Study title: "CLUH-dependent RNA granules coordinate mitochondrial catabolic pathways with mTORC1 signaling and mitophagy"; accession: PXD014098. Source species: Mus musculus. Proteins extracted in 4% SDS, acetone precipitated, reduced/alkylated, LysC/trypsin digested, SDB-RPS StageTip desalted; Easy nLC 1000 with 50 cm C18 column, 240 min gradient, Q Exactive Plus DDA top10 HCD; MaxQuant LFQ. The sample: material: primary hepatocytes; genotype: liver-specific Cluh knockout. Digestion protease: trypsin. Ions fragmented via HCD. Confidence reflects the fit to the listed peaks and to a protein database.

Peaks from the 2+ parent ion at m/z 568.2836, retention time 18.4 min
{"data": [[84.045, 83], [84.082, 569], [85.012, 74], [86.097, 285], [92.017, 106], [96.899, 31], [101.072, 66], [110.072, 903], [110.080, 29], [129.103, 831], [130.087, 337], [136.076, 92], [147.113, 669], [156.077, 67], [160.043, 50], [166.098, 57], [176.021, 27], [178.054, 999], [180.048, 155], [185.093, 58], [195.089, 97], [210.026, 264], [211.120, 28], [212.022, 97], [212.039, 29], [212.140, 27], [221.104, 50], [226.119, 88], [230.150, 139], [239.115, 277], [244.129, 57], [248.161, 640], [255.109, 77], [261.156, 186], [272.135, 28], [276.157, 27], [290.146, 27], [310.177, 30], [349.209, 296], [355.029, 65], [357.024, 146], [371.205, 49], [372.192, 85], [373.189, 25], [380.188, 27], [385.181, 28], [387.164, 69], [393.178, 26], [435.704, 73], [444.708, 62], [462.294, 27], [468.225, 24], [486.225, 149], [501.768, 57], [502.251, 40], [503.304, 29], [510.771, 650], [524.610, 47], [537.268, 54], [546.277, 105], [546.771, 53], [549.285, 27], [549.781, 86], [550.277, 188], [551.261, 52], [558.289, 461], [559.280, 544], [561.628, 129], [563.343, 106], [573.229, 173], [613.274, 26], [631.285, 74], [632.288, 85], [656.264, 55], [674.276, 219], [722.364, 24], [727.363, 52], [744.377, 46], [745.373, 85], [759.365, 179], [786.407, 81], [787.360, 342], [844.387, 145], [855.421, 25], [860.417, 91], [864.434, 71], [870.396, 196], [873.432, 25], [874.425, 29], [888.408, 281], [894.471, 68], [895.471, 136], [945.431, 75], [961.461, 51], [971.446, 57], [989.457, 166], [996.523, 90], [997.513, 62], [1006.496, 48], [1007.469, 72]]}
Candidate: N[Deamidated]RDGETLTTK
Match probability: 99%
Matched intensity: 52%
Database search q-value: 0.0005
From protein: Adrenodoxin, mitochondrial (Fdx1, P46656)
Location: 77-86
Taxon: Mus musculus
Precursor neutral mass: 1134.553 Da
Order taken from the database: G4-E5
Explained peaks: imm(E-18) 84.045 | imm(K-17) 84.082 | imm(L/I) 86.097 | y1-18 129.103 | y1-17 130.087 | y1 147.113 | y2-18 230.150 | y2 248.161 | b2-17 255.109 | b2 272.135 | y3 349.209 | b7-18^2 385.181 | b3 387.164 | b8-18^2 435.704 | b8^2 444.708 | y4 462.294 | b9-18^2 486.225 | y9-18^2 501.768 | y9^2 510.771 | parent-18^2 559.280 | y5 563.343 | b5 573.229 | b6-18 656.264 | b6 674.276 | a7 759.365 | b7 787.360 | a8 860.417 | y8 864.434 | b8-18 870.396 | b8 888.408 | a9 961.461 | b9-18 971.446 | b9 989.457